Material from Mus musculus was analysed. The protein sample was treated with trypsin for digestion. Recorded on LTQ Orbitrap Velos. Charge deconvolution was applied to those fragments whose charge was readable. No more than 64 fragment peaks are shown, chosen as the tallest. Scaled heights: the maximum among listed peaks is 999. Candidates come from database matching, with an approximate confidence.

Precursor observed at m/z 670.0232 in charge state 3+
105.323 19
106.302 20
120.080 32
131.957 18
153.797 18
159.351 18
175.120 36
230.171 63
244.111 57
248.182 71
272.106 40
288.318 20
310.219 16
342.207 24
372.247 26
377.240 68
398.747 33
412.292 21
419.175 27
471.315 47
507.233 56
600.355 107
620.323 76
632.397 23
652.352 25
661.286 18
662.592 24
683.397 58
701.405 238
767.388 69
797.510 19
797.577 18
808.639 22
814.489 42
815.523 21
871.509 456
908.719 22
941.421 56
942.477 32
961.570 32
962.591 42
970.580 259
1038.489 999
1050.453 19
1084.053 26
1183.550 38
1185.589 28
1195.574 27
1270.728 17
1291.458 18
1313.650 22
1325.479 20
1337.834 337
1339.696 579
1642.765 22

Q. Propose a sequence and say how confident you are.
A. [TMT6plex]-AAVETLGVPC[Propionamide]FLGGMSR
P(correct): 99%

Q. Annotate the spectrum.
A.
y1	175.120
y5	507.233
y6	620.323
y7	767.388
y9	1038.489
b2	372.247
b3	471.315
b4	600.355
b5	701.405
b6	814.489
b7	871.509
b8	970.580
b5-H2O	683.397
int. PC[Propionamide]-CO	244.111
int. PC[Propionamide]	272.106
int. PC[Propionamide]F	419.175
imm F	120.080
whole tag	230.171

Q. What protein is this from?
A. 2-hydroxyacyl-CoA lyase 2 (Ilvbl, Q8BU33), residues 306 to 322.

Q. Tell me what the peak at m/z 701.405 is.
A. Peak m/z 701.405 -> b5: the first 5 residues (AAVET), charge 1+.

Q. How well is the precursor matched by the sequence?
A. The theoretical m/z is 670.0234, which gives an error of -0.3 ppm.